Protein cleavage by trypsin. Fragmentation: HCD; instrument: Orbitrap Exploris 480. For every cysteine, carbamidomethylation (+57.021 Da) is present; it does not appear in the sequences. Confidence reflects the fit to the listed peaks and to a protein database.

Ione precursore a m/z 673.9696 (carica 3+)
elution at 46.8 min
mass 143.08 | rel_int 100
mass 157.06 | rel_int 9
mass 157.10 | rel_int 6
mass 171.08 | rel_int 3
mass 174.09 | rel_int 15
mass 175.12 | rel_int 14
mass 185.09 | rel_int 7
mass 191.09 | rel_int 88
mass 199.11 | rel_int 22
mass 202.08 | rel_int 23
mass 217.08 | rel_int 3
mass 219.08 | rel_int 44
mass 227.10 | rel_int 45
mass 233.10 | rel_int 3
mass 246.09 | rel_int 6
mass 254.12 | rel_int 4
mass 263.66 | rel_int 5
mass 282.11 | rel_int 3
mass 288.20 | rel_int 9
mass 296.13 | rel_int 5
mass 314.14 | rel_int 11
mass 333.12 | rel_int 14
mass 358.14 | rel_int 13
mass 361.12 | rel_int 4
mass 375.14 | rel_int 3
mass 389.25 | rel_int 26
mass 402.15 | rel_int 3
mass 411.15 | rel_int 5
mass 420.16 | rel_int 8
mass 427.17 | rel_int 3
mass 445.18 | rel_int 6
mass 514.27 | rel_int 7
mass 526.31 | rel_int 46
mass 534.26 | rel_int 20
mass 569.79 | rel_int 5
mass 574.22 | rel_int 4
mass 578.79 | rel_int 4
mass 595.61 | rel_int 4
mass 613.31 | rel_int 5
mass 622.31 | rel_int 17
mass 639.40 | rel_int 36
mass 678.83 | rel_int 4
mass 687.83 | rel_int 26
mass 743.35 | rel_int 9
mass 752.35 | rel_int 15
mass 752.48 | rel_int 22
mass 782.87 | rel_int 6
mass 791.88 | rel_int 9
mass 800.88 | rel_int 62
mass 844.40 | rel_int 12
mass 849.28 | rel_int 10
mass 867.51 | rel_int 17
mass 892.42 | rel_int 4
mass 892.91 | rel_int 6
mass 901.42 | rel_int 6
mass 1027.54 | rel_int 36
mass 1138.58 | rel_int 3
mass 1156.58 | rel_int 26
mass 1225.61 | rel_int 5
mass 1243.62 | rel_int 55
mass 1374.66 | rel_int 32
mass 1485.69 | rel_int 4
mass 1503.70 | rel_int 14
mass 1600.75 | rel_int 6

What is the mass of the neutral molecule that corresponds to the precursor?
First m/z − 1.00728, then × 3: 2018.887 Da.

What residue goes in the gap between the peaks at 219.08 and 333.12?
Measured gap 114.04 versus residue mass 114.04: a match to asparagine (N).

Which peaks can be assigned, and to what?
175.12 [y1 +R], 288.20 [y2 +L], 389.25 [y3 +T], 526.31 [y4 +H], 263.66 [y4^2], 639.40 [y5 +L], 752.48 [y6 +I], 867.51 [y7 +D], 1027.54 [y8 +C], 514.27 [y8^2], 1156.58 [y9 +E], 578.79 [y9^2], 1243.62 [y10 +S], 622.31 [y10^2], 1374.66 [y11 +M], 687.83 [y11^2], 1503.70 [y12 +E], 752.35 [y12^2], 1600.75 [y13 +P], 800.88 [y13^2], 844.40 [y14^2 +S], 901.42 [y15^2 +N], 219.08 [b2 +SM], 333.12 [b3 +N], 420.16 [b4 +S], 1138.58 [y9-H2O], 569.79 [y9-H2O^2], 1225.61 [y10-H2O], 613.31 [y10-H2O^2], 678.83 [y11-H2O^2], 1485.69 [y12-H2O], 743.35 [y12-H2O^2], 791.88 [y13-H2O^2], 892.42 [y15-H2O^2], 892.91 [y15-NH3^2], 402.15 [b4-H2O], 191.09 [a2], 157.10 [internal-SP-CO], 174.09 [internal-NS-CO], 185.09 [internal-SP], 199.11 [internal-PE-CO], 202.08 [internal-NS], 217.08 [internal-SE], 227.10 [internal-PE], 246.09 [internal-MN], 296.13 [internal-SPE-H2O], 314.14 [internal-SPE], 358.14 [internal-PEM], 445.18 [internal-SPEM], 574.22 [internal-PEMSE]

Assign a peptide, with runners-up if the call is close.
1) SMNSPEMSECDILHTLR (confidence 99%)

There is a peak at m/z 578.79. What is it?
m/z 578.79 is labelled y9^2, which refers to the last 9 residues (ECDILHTLR), charge 2+.

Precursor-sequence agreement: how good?
That is an error of +0.5 ppm, since the calculated m/z is 673.9693.

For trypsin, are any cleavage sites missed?
None.